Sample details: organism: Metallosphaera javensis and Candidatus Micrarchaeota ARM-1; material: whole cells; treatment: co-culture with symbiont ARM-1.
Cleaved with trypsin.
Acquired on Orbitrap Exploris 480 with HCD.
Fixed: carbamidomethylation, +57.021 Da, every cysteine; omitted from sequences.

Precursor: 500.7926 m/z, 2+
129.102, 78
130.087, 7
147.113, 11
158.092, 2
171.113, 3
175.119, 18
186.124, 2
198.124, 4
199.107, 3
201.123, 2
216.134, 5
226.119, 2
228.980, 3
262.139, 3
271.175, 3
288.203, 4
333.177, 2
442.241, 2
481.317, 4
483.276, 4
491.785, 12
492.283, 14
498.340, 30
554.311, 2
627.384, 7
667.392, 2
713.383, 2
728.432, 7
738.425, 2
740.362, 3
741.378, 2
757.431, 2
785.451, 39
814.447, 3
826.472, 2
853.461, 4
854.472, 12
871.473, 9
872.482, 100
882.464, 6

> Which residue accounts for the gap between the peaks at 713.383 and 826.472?
Delta = 113.089; match: leucine or isoleucine (L/I) (residue mass 113.084).

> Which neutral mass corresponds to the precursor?
With 1.00728 as the proton mass, (m/z − 1.00728) × 2 = 999.571 Da.

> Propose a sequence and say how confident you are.
#1 KSGTEPIIR: high, 99%

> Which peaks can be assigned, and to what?
158.092 = y1-NH3 | 175.119 = y1 | 198.124 = b2-H2O | 199.107 = b2-NH3 | 216.134 = b2 | 271.175 = y2-NH3 | 288.203 = y2 | 481.317 = y4-NH3 | 491.785 = p-H2O++ | 492.283 = p-NH3++ | 498.340 = y4 | 627.384 = y5 | 713.383 = b7 | 728.432 = y6 | 785.451 = y7 | 826.472 = b8 | 854.472 = y8-H2O | 872.482 = y8

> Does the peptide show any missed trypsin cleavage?
missed=1; after K1.

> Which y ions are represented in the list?
y1, y2, y4, y5, y6, y7 and y8.